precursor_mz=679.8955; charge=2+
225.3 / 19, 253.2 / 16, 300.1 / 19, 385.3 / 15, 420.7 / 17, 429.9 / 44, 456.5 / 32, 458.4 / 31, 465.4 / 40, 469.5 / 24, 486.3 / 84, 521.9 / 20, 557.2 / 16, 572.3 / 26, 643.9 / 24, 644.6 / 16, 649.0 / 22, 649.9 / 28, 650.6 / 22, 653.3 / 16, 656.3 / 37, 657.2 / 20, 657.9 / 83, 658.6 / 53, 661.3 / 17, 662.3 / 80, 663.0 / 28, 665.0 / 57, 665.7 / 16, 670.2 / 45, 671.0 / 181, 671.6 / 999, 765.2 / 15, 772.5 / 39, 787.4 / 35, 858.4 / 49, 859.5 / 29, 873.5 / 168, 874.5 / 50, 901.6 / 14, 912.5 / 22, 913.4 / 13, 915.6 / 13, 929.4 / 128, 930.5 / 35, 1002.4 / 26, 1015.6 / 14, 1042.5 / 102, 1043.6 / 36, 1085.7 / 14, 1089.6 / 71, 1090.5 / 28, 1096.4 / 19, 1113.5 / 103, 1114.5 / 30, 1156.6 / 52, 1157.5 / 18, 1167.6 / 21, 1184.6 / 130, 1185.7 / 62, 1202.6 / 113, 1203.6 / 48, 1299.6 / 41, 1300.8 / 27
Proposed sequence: RLSETSLAALAAR
Confidence: 99%
Close rivals: n/a
PTMs: none
Calculated monoisotopic mass: 1357.7678 Da
Precursor error: +6.4 ppm
Protein: Uncharacterized protein (OsI_29657, A2YWE5)
Residues: 133-145
Measured neutral mass: 1357.776 Da
Ion assignments: b4 (486.3) | y6 (572.3) | b6-H2O (656.3) | parent-H2O++ (671.0) | y8 (772.5) | b7 (787.4) | b8 (858.4) | b8 M+1 (859.5) | y9 (873.5) | y9 M+1 (874.5) | b9-NH3 (912.5) | b9-NH3 M+1 (913.4) | b9 (929.4) | b9 M+1 (930.5) | y10 (1002.4) | b10 (1042.5) | b10 M+1 (1043.6) | y11 (1089.6) | y11 M+1 (1090.5) | b11 (1113.5) | b11 M+1 (1114.5) | a12 (1156.6) | b12-NH3 (1167.6) | b12 (1184.6) | y12 (1202.6) | y12 M+1 (1203.6)

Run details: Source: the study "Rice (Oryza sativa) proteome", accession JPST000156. The material is from Oryza sativa. The sample: material: undifferentiated cultured cells; extract: tryptic digest; fraction: IEF fraction 5. Cleaved with trypsin. Spectra were acquired on LTQ Orbitrap. Low-resolution MS/MS; allow 0.5 m/z on fragment masses.